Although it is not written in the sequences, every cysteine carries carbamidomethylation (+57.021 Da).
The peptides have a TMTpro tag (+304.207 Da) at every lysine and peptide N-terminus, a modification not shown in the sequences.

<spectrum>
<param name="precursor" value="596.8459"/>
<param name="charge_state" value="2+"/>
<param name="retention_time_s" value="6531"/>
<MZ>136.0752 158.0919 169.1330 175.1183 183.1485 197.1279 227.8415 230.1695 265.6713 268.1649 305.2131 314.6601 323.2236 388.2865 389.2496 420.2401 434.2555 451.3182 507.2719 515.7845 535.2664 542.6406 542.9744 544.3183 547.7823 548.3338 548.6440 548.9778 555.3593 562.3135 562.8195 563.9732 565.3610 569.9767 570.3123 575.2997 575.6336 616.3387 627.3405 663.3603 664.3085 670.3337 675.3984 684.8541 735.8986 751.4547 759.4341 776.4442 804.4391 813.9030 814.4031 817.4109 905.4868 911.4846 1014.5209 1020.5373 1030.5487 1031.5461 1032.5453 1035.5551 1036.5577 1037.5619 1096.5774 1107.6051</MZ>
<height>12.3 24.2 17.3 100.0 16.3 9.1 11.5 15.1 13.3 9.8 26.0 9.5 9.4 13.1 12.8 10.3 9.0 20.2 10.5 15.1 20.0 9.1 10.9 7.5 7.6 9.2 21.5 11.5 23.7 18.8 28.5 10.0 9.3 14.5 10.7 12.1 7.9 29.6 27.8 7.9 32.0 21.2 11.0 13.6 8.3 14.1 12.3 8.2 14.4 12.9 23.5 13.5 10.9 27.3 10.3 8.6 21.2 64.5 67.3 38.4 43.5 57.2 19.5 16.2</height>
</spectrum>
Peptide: EQLETLR
Confidence: fair, 75%
Other candidates: EQIETLR (speculative, 20%)
Identified fragments (top candidate): {"y1-NH3": 158.0919, "y1": 175.1183, "intact tag": 305.2131, "y3": 389.2496, "b1": 434.2555, "b2": 562.3135, "b3": 675.3984, "y6": 759.4341, "a4": 776.4442, "b4": 804.4391, "b5": 905.4868}

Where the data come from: Species: Homo sapiens. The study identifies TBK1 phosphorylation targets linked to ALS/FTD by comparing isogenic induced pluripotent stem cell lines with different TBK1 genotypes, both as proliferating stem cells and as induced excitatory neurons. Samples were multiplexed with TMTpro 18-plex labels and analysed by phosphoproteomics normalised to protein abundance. The sample: method: TMTpro 18-plex, Orbitrap HCD MS2. enzyme=trypsin. Fragmentation mode: HCD.